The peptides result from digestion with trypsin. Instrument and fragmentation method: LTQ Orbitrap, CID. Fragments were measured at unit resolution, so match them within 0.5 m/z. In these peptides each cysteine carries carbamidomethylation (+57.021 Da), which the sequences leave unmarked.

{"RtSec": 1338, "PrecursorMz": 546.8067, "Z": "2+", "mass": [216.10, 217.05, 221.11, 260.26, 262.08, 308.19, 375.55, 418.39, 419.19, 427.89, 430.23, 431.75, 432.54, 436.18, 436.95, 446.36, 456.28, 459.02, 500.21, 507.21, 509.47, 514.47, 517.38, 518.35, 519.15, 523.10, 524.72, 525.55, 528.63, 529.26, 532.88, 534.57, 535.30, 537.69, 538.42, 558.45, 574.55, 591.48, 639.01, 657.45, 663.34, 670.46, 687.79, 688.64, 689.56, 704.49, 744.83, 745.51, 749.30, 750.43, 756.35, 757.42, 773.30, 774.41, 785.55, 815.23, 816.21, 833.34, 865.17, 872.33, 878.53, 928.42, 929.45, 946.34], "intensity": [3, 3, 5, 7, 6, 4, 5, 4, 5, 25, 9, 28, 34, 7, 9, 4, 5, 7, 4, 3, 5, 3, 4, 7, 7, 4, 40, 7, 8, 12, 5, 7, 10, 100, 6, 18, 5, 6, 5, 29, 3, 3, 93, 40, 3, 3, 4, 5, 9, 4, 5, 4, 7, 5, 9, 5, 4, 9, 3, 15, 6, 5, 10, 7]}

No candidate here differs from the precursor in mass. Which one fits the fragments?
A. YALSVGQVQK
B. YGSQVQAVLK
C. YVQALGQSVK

YGSQVQAVLK (B). Looking at matched b and y ions, we get 6 for A, 15 for B and 3 for C.

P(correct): 0.99
Peak annotations: 260.26 y2, 430.23 y4, 558.45 y5, 657.45 y6, 785.55 y7, 872.33 y8, 436.95 y8^2+, 221.11 b2, 308.19 b3, 436.18 b4, 535.30 b5, 663.34 b6, 833.34 b8, 427.89 y8-H2O^2+, 419.19 b4-NH3, 517.38 b5-H2O, 928.42 b9-H2O, 929.45 y9 or b9-NH3, 537.69 precursor-H2O^2+